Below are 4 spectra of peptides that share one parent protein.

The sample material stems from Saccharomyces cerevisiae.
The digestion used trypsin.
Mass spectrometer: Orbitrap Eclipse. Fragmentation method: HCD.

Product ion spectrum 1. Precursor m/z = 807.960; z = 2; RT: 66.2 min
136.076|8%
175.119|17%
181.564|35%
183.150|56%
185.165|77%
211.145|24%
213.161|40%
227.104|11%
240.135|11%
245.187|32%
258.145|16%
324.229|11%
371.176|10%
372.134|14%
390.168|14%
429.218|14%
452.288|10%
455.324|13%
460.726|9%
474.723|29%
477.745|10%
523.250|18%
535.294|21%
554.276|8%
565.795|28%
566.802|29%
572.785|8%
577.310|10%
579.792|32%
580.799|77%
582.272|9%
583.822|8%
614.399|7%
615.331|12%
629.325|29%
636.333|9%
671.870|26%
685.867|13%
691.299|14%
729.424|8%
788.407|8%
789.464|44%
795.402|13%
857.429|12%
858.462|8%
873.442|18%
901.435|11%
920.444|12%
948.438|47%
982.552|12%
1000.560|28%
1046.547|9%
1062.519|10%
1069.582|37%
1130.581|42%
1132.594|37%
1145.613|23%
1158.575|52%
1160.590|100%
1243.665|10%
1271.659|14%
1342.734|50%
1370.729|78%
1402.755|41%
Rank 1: LVSK[+42.0106]YRPNC[+57.0215]PIIL (firm, 99%)
Fragment matches:
136.08  immonium Y
183.15  int PI-28
185.17  a2
211.15  int PI
213.16  b2
240.14  int SK[+42.0106]-18
245.19  y2
258.15  int SK[+42.0106]
324.23  int PII
371.18  int C[+57.0215]PI
372.13  int PNC[+57.0215]
452.29  b4-18
455.32  y4
577.31  int SK[+42.0106]YR
580.80  b9(2+)
582.27  int PNC[+57.0215]PI
629.33  b10(2+)
685.87  b11(2+)
789.46  b6
982.55  y8
1000.56  b8
1132.59  a9
1145.61  y9
1160.59  b9
1342.73  a11
1370.73  b11
1402.76  y11

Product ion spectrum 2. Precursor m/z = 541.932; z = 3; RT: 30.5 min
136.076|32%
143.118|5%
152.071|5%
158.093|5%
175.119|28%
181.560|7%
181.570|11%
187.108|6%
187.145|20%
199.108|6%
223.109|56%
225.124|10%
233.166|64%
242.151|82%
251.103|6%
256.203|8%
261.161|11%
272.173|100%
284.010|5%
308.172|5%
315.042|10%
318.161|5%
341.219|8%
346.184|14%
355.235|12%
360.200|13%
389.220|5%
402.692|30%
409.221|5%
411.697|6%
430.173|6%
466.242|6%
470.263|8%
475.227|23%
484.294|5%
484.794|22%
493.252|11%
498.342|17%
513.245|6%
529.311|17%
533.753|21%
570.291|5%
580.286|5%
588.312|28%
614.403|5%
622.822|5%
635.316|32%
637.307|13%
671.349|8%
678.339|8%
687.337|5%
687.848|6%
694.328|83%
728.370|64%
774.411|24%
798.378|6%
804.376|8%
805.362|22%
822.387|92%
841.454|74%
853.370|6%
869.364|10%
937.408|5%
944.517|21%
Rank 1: SYEYHK[+42.0106]SVIDNAR (firm, 99%)
Fragment matches:
136.08  immonium Y
143.12  immonium K(ac)
158.09  y1-17
175.12  y1
223.11  a2
251.10  b2
360.20  y3
430.17  int EYH
475.23  y4
588.31  y5
622.82  y10(2+)
678.34  y11-18(2+)
774.41  y7
937.41  b7
944.52  y8

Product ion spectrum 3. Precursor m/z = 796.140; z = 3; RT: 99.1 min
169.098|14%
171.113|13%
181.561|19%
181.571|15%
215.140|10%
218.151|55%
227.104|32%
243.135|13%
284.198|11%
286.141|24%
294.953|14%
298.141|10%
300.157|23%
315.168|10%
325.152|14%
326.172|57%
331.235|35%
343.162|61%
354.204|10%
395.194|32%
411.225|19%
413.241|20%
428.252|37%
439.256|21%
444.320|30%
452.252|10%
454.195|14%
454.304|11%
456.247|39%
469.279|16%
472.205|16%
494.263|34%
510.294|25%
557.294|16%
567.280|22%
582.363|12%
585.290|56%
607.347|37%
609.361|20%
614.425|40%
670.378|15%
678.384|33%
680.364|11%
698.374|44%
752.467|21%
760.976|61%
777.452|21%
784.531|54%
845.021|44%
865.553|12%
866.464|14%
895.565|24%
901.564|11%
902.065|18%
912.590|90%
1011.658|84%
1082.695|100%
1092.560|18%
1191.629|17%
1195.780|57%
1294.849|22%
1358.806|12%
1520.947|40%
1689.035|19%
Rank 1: GDLGIEIPAPEVLAVQK[+42.0106]K[+42.0106]LIAK (good, 90%)
Fragment matches:
169.10  int PA
171.11  int LG
215.14  int IE-28
218.15  y2
227.10  int PE
243.14  int IE
284.20  int K[+42.0106]L
286.14  b3
298.14  int APE
300.16  int GIE
315.17  a4
325.15  b4-18
326.17  int PEV
331.24  y3
343.16  b4
395.19  int PAPE
411.23  int EIPA
413.24  int LGIE
428.25  a5
439.26  int PEVL
444.32  y4
454.30  int K[+42.0106]K[+42.0106]L
456.25  b5
469.28  int QK[+42.0106]K[+42.0106]
494.26  int PAPEV
510.29  int PEVLA
557.29  a6
567.28  b6-18
582.36  int QK[+42.0106]K[+42.0106]L
585.29  b6
607.35  int PAPEVL
609.36  int PEVLAV
614.43  y5
670.38  a7
680.36  b7-18
698.37  b7
752.47  y13-17(2+)
760.98  y13(2+)
784.53  y6
845.02  y15(2+)
866.46  b9
895.57  y7-17
901.56  y16(2+)
902.07  y16(2+) 13C
912.59  y7
1011.66  y8
1082.70  y9
1092.56  b11
1191.63  b12
1195.78  y10
1294.85  y11
1520.95  y13
1689.04  y15

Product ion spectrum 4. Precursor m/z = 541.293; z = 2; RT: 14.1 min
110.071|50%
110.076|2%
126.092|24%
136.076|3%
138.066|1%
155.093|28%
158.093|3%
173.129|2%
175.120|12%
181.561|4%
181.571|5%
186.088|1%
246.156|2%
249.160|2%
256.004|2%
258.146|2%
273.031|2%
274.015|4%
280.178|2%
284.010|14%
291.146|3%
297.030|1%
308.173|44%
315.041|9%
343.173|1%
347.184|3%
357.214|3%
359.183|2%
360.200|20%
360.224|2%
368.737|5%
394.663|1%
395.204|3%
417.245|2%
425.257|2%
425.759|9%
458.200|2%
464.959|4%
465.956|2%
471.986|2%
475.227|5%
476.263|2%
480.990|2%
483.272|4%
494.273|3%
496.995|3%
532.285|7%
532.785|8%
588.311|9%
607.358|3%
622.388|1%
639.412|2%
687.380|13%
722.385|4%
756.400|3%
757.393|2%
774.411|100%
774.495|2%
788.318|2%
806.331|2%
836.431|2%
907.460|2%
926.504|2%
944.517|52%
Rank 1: HK[+42.0106]SVIDNAR (firm, 99%)
Fragment matches:
110.07  immonium H
126.09  immonium K(ac)-17
158.09  y1-17
175.12  y1
186.09  int NA
246.16  y2
258.15  int K[+42.0106]S
280.18  a2
291.15  b2-17
308.17  b2
343.17  y3-17
357.21  int K[+42.0106]SV
360.20  y3
395.20  b3
458.20  y4-17
475.23  y4
476.26  b4-18
494.27  b4
532.29  precursor-18(2+)
532.79  precursor-17(2+)
588.31  y5
607.36  b5
687.38  y6
722.39  b6
756.40  y7-18
757.39  y7-17
774.41  y7
836.43  b7
907.46  b8
926.50  y8-18
944.52  y8

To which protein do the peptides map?
Pyruvate kinase 1 (CDC19, P00549).

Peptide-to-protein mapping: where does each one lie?
SYEYHKSVIDNAR (56-68), HKSVIDNAR (60-68), GDLGIEIPAPEVLAVQKKLIAK (265-286), LVSKYRPNCPIIL (410-422).

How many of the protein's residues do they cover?
The covered part amounts to 48 of 500 residues (10%).